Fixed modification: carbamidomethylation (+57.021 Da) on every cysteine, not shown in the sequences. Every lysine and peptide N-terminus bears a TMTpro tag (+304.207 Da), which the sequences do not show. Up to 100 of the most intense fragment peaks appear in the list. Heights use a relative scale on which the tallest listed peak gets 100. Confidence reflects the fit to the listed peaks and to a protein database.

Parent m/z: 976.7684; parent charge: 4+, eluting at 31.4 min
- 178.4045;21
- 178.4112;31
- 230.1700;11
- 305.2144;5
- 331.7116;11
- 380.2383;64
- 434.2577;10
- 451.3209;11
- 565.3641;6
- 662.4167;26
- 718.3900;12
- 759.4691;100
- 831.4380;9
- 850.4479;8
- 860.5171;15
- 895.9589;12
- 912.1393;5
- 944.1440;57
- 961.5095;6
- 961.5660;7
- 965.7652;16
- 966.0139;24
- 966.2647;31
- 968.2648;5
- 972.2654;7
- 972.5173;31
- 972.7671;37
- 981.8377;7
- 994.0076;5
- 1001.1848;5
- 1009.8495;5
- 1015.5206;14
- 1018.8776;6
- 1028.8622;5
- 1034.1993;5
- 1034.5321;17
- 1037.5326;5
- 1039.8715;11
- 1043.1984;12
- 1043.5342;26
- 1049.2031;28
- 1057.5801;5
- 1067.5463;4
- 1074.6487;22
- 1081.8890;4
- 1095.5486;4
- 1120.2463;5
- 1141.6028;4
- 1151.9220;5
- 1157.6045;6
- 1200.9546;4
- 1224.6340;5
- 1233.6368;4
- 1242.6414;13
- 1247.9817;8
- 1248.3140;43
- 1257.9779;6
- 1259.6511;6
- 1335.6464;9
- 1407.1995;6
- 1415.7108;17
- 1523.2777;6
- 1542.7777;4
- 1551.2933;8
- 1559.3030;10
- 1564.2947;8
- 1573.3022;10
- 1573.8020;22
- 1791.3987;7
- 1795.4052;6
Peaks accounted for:
305.2144 → cleaved tag
331.7116 → y3++
380.2383 → y4++
434.2577 → b1+
451.3209 → y1+
565.3641 → y2+
662.4167 → y3+
718.3900 → b11++
759.4691 → y4+
831.4380 → b13++
850.4479 → b5+
860.5171 → y5+
895.9589 → b14++
944.1440 → b25+++
961.5660 → y6+
972.2654 → precursor-H2O++++
972.5173 → precursor-NH3++++
972.7671 → precursor-NH3++++ 13C
981.8377 → b26+++
994.0076 → b16-NH3++
1015.5206 → b27+++
1018.8776 → y27+++
1049.2031 → b28+++
1057.5801 → y18++
1074.6487 → y7+
1095.5486 → b8+
1141.6028 → b19-NH3++
1151.9220 → b31+++
1157.6045 → y31+++
1407.1995 → b25-NH3++
1415.7108 → b25++
1564.2947 → b28-H2O++
1573.3022 → b28++
1573.8020 → b28++ 13C
Shortlist:
  ELSSETSGIARPEEGRPVVSGTGNDITTPPNK 0.90
Calculated monoisotopic mass: 3903.0471 Da | Error: -0.7 ppm | Explained intensity: 60% | Species: Homo sapiens | Measured neutral mass: 3903.044 Da | Stretches of unproven order: L2-E5, T6-G8, I9-R11, P12-E13, G15-D25

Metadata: organism=Homo sapiens. The sample: strain: HCT116; material: cell lysate; extract: soluble fraction after 48-58 °C heat gradient; multiplexed treatments: water control, O-acetyl-ADP-ribose, ADP-ribose, nicotinamide, NAD, AMP (1 mM each). Proteolytic enzyme: trypsin. For these measurements the instrument was Orbitrap Fusion Lumos and fragmentation was done by HCD.